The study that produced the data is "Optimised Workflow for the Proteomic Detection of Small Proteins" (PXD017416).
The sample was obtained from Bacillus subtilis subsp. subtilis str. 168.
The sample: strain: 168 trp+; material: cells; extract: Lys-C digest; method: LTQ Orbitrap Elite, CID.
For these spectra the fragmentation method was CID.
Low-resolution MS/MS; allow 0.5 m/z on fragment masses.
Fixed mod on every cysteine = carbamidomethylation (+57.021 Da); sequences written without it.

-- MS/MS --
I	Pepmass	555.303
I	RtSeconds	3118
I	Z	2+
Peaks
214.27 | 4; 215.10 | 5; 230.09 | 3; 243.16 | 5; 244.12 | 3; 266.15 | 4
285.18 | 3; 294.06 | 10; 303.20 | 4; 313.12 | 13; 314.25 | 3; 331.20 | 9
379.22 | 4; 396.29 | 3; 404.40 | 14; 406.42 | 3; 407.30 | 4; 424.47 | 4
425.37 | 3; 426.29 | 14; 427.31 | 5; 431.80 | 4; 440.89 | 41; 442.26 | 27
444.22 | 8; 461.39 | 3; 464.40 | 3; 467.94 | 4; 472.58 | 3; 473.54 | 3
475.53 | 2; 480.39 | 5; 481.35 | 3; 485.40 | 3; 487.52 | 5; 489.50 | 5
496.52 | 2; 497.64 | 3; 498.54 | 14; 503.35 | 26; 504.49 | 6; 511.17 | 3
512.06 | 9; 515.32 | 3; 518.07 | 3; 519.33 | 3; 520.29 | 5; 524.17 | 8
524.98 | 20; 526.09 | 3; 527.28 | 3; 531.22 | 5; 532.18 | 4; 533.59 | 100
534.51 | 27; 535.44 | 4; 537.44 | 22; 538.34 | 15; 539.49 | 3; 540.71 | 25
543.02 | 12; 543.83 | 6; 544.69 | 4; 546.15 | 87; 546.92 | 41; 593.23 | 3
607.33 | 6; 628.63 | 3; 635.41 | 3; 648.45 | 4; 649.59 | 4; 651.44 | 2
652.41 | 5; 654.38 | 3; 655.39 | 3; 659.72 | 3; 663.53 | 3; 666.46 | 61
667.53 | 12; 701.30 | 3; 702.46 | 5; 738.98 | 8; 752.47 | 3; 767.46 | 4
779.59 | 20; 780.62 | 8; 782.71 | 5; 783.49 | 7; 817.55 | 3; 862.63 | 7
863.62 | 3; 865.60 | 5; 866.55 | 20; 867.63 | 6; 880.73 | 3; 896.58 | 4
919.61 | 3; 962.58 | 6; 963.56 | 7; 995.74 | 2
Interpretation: [+43.0058]-ADTLYVRTK - 85% / something else - 15%
Calculated monoisotopic mass: 1108.5877 Da | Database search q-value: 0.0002 | From protein: Uncharacterized protein YabN (yabN, P37556) | Position in protein: 29-37 | Order taken from the database: R7-T8
Identified fragments:
mz,ion
303.20,a3
313.12,b3-H2O
331.20,b3
404.40,y3
426.29,b4-H2O
427.31,b4-H2O iso1
440.89,y7^2
444.22,b4
485.40,y4-H2O
498.54,y8^2
503.35,y4
504.49,y4 iso1
546.15,precursor-H2O^2
607.33,b5
648.45,y5-H2O
666.46,y5
667.53,y5 iso1
779.59,y6
780.62,y6 iso1
963.56,b8